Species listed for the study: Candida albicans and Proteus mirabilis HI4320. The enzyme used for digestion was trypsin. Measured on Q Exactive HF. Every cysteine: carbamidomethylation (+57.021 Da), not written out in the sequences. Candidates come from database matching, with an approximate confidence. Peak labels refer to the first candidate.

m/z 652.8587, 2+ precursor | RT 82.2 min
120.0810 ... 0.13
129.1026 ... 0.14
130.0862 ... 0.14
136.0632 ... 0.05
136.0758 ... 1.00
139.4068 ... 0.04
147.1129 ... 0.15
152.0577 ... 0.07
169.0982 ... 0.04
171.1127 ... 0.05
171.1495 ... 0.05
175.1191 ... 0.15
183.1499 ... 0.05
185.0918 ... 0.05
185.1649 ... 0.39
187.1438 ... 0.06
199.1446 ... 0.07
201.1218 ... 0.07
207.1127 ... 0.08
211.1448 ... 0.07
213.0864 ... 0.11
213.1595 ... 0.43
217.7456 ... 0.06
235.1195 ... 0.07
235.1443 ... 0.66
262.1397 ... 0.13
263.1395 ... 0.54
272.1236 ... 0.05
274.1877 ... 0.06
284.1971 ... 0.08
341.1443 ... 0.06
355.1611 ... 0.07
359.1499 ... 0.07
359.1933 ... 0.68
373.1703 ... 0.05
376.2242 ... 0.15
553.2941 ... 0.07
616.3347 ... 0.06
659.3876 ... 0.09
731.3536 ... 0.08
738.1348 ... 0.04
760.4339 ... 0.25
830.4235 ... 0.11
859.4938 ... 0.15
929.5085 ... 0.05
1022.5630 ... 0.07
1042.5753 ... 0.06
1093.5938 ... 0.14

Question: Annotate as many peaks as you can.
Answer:
- y1-H2O, 129.1026
- y1-NH3, 130.0862
- imm(Y), 136.0758
- y1, 147.1129
- int. VV-CO, 171.1495
- int. IP-CO, 183.1499
- int. PD-CO, 185.0918
- int. VV, 199.1446
- int. SI, 201.1218
- int. IP, 211.1448
- int. PD, 213.0864
- a2, 235.1443
- y2, 262.1397
- b2, 263.1395
- int. VDG, 272.1236
- y3, 359.1933
- int. DGSI, 373.1703
- b3, 376.2242
- y6, 616.3347
- y7, 731.3536
- y8, 830.4235
- y9, 929.5085
- y10, 1042.5753

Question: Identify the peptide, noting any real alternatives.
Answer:
1) YVLVVDGSIPDK (0.99)
Probably co-isolated: LVAYVTGVTNIR [z=2] - y1 175.1191, b2 213.1595, b3 284.1971, y6 659.3876, y7 760.4339, y9 1022.5630, y10 1093.5938